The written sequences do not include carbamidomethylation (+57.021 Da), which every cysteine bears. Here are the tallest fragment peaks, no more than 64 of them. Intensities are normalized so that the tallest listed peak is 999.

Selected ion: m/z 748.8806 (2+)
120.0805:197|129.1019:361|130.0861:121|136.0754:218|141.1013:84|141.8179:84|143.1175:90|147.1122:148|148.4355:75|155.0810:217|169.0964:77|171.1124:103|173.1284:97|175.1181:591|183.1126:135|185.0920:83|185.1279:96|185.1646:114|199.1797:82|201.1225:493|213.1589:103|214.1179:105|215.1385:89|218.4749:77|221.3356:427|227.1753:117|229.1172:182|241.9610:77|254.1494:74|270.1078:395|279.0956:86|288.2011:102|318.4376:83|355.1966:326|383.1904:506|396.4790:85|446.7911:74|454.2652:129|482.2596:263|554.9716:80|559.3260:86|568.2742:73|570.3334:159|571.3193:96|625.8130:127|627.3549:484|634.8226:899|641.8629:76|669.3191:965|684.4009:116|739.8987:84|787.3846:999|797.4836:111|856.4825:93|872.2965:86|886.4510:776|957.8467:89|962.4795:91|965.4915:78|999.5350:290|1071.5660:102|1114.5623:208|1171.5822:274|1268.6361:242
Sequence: EVPGDLVCGPGQLR
Posterior probability: 99%
Molecular formula: C63H105N19O21S; Theoretical neutral mass: 1495.7453 Da; Mass error: +0.9 ppm; Bond coverage: 10 of 13; Precursor neutral mass: 1495.747 Da
Peak annotations:
120.0805:197 (?)|129.1019:361 (?)|130.0861:121 (?)|136.0754:218 (?)|141.1013:84 (?)|141.8179:84 (?)|143.1175:90 (?)|147.1122:148 (?)|148.4355:75 (?)|155.0810:217 (PG internal)|169.0964:77 (?)|171.1124:103 (?)|173.1284:97 (?)|175.1181:591 (y1+)|183.1126:135 (?)|185.0920:83 (?)|185.1279:96 (?)|185.1646:114 (LV-CO internal)|199.1797:82 (?)|201.1225:493 (a2+)|213.1589:103 (LV internal)|214.1179:105 (?)|215.1385:89 (?)|218.4749:77 (?)|221.3356:427 (?)|227.1753:117 (?)|229.1172:182 (b2+)|241.9610:77 (?)|254.1494:74 (VPG internal)|270.1078:395 (PGD internal)|279.0956:86 (?)|288.2011:102 (y2+)|318.4376:83 (?)|355.1966:326 (a4+)|383.1904:506 (b4+)|396.4790:85 (?)|446.7911:74 (?)|454.2652:129 (?)|482.2596:263 (PGDLV internal)|554.9716:80 (?)|559.3260:86 (?)|568.2742:73 (?)|570.3334:159 (y5+)|571.3193:96 (?)|625.8130:127 (y12-H2O++)|627.3549:484 (y6+)|634.8226:899 (y12++)|641.8629:76 (?)|669.3191:965 (?)|684.4009:116 (?)|739.8987:84 (?)|787.3846:999 (y7+)|797.4836:111 (?)|856.4825:93 (?)|872.2965:86 (?)|886.4510:776 (y8+)|957.8467:89 (?)|962.4795:91 (?)|965.4915:78 (?)|999.5350:290 (y9+)|1071.5660:102 (?)|1114.5623:208 (y10+)|1171.5822:274 (y11+)|1268.6361:242 (y12+)

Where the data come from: Experimental condition: organism: Homo sapiens; material: ancient dental calculus; protein fraction: insoluble (GuHCl). The digesting enzyme was trypsin.